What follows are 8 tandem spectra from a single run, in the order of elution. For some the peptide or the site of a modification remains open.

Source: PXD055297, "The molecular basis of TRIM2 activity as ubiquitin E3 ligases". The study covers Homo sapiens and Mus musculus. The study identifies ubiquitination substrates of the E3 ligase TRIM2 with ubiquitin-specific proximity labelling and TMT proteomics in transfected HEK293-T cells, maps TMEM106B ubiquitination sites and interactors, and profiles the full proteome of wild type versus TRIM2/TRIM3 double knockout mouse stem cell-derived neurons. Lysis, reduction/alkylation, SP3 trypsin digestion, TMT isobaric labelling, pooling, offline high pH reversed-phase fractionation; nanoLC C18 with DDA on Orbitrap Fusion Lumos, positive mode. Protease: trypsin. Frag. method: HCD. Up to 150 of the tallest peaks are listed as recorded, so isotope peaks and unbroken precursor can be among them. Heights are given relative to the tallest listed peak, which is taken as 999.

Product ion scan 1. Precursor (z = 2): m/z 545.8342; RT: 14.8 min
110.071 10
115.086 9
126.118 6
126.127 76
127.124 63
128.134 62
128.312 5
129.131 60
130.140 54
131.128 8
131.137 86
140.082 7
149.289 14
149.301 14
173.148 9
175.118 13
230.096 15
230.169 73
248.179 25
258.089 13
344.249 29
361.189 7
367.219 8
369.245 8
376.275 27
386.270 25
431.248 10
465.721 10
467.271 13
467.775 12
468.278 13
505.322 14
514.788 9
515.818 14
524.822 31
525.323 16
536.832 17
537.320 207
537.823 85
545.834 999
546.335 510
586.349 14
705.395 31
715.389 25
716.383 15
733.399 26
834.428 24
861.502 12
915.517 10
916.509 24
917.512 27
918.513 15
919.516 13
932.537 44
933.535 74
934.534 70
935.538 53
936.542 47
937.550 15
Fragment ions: nothing assigned
Peptide candidates: none found
Measured neutral mass: 1089.654 Da

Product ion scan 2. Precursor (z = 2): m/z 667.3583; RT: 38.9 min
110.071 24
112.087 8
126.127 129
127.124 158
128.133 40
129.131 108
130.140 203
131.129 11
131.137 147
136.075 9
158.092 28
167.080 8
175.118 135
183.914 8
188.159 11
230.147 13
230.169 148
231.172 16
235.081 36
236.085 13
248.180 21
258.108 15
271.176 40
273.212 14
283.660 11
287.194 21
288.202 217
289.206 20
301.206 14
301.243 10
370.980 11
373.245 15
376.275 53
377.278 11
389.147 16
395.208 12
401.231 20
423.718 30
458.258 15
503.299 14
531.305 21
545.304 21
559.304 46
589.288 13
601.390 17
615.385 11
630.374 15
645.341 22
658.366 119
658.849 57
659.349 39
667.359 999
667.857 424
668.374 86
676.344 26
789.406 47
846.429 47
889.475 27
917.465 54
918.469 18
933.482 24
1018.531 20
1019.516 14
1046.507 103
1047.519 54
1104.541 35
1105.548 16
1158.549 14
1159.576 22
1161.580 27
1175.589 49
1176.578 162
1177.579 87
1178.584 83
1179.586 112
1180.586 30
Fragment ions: nothing assigned
Peptide candidates: no reliable match
Measured neutral mass: 1332.702 Da

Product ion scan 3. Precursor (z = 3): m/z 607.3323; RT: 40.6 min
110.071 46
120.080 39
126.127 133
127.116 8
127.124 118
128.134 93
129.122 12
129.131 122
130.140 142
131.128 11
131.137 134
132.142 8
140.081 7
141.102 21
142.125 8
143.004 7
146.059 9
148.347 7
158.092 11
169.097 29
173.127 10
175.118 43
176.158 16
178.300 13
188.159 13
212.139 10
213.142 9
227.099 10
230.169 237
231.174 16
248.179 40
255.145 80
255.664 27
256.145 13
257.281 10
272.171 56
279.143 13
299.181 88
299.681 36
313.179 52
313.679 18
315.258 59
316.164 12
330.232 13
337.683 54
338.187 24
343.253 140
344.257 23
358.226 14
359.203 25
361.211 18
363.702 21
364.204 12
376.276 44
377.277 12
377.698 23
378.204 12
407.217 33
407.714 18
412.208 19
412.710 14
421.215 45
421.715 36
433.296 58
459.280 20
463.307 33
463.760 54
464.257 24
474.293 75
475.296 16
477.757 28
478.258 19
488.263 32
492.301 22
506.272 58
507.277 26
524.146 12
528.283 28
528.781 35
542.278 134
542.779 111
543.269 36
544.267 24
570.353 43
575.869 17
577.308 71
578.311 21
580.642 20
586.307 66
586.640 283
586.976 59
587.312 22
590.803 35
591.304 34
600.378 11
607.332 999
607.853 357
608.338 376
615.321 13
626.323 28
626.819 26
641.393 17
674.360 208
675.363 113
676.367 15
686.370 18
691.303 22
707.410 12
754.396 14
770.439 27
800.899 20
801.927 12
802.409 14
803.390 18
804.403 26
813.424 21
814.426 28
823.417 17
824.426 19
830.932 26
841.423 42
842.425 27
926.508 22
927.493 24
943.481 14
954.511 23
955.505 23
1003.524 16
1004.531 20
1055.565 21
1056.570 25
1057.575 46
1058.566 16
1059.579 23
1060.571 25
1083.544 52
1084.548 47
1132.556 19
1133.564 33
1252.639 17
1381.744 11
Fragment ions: nothing assigned
Peptide candidates: unidentified
Measured neutral mass: 1818.975 Da

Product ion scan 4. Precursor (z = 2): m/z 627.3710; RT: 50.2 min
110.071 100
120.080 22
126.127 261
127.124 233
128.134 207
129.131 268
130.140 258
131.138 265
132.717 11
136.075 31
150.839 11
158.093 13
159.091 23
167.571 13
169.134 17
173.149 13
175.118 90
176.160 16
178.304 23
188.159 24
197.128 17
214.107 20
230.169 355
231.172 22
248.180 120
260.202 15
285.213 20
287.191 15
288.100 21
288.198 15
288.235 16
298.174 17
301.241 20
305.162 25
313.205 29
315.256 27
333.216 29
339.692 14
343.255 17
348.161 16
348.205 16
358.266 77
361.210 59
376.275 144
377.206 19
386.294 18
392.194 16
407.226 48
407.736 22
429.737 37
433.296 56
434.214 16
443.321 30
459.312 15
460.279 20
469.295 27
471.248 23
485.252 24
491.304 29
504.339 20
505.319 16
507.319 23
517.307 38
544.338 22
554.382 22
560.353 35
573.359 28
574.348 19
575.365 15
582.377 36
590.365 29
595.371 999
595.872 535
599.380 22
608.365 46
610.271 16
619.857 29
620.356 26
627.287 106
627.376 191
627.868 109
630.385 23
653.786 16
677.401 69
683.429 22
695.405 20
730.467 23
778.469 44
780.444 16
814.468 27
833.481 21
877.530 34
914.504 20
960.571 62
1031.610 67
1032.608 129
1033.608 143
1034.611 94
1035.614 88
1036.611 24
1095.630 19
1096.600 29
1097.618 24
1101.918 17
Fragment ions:
ion	m/z
y1	376.275
y2	507.319
y3	608.365
y5	778.469
y6	877.530
b1	377.206
y1-H2O	358.266
b3-CH4SO	469.295
b4-CH4SO	582.377
b5-CH4SO	683.429
b6-CH4SO	814.468
precursor-CH4SO 2+	595.371
precursor 2+	627.376
intact tag	230.169
tag reporter	126.127
tag reporter	127.124
tag reporter	128.134
tag reporter	129.131
tag reporter	130.140
tag reporter	131.138
intact tag M+1	231.172
precursor-CH4SO 2+ M+1	595.872
Peptide candidates: {"(+229.16)-M(+15.99)VGITMK(+229.16)": "medium, 65%"}
Measured neutral mass: 1252.727 Da

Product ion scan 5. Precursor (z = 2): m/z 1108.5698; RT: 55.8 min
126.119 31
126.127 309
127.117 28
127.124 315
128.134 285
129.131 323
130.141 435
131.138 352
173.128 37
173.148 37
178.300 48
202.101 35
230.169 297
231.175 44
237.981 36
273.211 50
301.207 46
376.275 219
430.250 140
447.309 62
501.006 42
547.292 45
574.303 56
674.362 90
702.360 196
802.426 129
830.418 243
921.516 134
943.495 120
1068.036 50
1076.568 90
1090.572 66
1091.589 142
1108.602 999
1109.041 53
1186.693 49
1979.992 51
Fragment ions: nothing assigned
Peptide candidates: unidentified
Measured neutral mass: 2215.125 Da

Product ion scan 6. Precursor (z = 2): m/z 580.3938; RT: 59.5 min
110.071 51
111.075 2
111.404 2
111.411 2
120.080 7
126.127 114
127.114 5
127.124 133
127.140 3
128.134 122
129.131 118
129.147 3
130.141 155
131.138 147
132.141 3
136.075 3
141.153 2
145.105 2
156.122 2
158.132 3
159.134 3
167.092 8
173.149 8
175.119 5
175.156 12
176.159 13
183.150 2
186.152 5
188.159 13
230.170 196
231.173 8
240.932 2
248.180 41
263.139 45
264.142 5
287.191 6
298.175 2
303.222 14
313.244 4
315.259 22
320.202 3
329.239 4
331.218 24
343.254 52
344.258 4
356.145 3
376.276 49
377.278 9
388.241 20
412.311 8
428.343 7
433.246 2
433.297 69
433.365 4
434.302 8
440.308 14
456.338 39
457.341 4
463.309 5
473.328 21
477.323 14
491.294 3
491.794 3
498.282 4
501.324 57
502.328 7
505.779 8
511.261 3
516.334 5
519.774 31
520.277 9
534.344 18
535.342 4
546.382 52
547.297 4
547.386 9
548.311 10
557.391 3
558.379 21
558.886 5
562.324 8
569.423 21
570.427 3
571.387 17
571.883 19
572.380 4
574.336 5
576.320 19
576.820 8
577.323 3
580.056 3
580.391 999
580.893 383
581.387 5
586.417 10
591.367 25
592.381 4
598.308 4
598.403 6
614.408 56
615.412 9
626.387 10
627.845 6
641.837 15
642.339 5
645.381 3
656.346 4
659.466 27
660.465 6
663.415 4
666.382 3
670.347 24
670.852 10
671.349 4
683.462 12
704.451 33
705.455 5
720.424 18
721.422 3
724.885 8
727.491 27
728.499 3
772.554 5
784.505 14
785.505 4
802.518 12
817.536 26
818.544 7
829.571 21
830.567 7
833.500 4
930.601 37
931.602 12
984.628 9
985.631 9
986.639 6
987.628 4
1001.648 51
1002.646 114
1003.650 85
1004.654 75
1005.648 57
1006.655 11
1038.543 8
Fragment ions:
ion	m/z
y1	376.276
y2	433.297
y3	546.382
y4	659.466
y5	772.554
y6	829.571
b1	331.218
b2	388.241
b3	501.324
b4	614.408
b5	727.491
a1	303.222
a3	473.328
a4	586.417
precursor-H2O 2+	571.387
precursor-NH3 2+	571.883
precursor 2+	580.391
intact tag	230.170
tag reporter	126.127
tag reporter	127.124
tag reporter	127.140
tag reporter	128.134
tag reporter	129.131
tag reporter	130.141
tag reporter	131.138
tag reporter M+1	132.141
intact tag M+1	231.173
y1 M+1	377.278
y2 M+1	434.302
b3 M+1	502.328
y3 M+1	547.386
precursor-NH3 2+ M+1	572.380
precursor 2+ M+1	580.893
b4 M+1	615.412
y4 M+1	660.465
b5 M+1	728.499
y6 M+1	830.567
Peptide candidates: {"(+229.16)-TGLIIGK(+229.16)": "low, 40%", "(+229.16)-TGLLLGK(+229.16)": "low, 40%"}
Measured neutral mass: 1158.773 Da

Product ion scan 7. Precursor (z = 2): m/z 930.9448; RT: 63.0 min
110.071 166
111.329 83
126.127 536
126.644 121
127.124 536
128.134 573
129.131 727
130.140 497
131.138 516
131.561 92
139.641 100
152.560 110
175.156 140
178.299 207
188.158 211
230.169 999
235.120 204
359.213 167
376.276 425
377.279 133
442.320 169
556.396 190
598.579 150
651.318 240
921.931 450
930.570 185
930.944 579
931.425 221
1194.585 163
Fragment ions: nothing assigned
Peptide candidates: unassigned
Measured neutral mass: 1859.875 Da

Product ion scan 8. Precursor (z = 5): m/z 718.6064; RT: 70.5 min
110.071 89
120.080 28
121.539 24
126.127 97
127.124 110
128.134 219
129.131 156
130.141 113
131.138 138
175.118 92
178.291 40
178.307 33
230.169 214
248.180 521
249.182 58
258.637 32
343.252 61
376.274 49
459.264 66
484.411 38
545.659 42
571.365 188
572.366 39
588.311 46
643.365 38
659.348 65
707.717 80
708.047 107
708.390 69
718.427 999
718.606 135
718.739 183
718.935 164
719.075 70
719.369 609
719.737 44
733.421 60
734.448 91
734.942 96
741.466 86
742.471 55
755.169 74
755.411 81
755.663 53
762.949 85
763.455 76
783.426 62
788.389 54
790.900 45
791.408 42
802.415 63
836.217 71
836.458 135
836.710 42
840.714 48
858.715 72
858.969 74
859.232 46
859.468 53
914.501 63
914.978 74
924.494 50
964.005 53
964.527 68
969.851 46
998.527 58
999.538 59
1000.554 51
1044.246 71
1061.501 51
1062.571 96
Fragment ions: nothing assigned
Peptide candidates: unidentified
Measured neutral mass: 3587.996 Da